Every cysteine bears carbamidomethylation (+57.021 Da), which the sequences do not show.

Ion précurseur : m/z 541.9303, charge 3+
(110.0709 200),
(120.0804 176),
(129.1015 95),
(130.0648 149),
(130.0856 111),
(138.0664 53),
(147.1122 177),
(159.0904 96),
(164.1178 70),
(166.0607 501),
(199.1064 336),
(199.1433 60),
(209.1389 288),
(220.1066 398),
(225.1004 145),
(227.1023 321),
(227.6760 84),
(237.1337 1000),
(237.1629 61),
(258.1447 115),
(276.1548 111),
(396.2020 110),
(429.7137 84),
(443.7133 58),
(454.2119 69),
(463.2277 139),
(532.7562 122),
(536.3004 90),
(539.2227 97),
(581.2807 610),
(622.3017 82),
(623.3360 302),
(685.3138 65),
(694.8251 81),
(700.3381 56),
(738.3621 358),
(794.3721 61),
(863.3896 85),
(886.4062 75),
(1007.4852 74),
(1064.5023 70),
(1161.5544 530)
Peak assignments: y1 at 147.1122, y2 at 276.1548, y4 at 536.3004, y5 at 623.3360, y6 at 738.3621, y8 at 1007.4852, y9 at 1064.5023, y9^2 at 532.7562, y10 at 1161.5544, y10^2 at 581.2807, b2 at 237.1337, b4 at 463.2277, b7 at 700.3381, b8^2 at 443.7133, y1-H2O at 129.1015, y1-NH3 at 130.0856, y2-H2O at 258.1447, y7-NH3^2 at 454.2119, y12-H2O^2 at 685.3138, a2 at 209.1389, internal PE-CO at 199.1064, internal PE at 227.1023, internal PGT(-h2o)WD at 539.2227, immonium H at 110.0709, immonium F at 120.0804, immonium W at 159.0904
Call: VHPEPGT(-h2o)WDSFLEK
Reliability: 85%
PTMs: dehydration on T7; Matched intensity: 73%; Bonds covered: 10 of 13; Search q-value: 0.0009; Source protein: Sulfotransferase 1A1 (SULT1A1, P50225); Residues: 148-161; Taxon: Homo sapiens

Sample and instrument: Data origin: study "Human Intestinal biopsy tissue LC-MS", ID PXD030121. The sample was sourced from Homo sapiens. Biopsy ground in liquid nitrogen, TCA/acetone precipitation, urea solubilisation, reduction/alkylation, trypsin digestion; EASY-nLC 1200 nanoflow LC, Orbitrap Exploris 480, label-free. Sample conditions: material: colon biopsy tissue; clinical group: severe ulcerative colitis; treatment: none (no infliximab history). Digestion: trypsin. Which instrument and fragmentation? Orbitrap Exploris 480 and HCD.